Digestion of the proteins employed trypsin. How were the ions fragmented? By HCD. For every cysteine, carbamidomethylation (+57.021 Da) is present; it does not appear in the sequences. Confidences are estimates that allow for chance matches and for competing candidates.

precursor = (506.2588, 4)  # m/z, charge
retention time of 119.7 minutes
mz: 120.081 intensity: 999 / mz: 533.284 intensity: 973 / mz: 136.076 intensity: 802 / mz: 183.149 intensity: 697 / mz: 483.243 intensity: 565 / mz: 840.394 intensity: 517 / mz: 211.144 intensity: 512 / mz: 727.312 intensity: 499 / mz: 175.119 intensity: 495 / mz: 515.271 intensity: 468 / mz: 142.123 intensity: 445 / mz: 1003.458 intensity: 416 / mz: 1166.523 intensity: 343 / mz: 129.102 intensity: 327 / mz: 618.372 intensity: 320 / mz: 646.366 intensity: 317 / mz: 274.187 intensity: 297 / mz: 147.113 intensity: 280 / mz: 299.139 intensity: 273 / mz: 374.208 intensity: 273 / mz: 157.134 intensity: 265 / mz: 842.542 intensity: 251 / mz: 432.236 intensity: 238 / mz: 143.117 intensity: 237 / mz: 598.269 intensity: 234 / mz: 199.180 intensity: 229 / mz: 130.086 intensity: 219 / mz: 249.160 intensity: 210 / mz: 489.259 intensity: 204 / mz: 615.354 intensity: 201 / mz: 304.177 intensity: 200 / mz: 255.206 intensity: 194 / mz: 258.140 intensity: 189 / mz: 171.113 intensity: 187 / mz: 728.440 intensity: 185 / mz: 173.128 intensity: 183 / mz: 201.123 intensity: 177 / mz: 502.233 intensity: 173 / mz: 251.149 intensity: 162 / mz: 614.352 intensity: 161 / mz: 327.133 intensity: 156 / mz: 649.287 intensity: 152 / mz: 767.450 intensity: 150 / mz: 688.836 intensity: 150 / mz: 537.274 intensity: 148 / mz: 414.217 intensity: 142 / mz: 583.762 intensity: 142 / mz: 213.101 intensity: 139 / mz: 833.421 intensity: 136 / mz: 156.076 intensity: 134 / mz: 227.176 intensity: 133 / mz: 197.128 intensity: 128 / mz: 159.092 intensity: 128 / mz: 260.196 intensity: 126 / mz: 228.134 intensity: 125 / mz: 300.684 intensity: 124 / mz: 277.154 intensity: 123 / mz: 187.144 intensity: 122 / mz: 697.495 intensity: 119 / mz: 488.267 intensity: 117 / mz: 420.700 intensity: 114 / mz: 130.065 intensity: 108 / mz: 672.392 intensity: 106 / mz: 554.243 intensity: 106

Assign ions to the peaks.
ion	m/z
immonium F	120.081
b4	533.284
immonium Y	136.076
int IP-CO	183.149
y4	483.243
y7	840.394
int IP	211.144
y6	727.312
y1	175.119
b4-H2O	515.271
y8	1003.458
y9	1166.523
a5	618.372
b5	646.366
int YY-CO	299.139
int PLY	374.208
b3	432.236
y5	598.269
int LY-CO	249.160
b2	304.177
b4-H2O++	258.140
y8++	502.233
int YY	327.133
y11++	688.836
int PLYY	537.274
y9++	583.762
int LY	277.154
y7++	420.700

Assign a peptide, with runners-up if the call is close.
RFQTIPLYYIEDHNGR
Probability: 99%

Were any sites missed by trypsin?
Yes, 1; the enzyme did not cut after R1.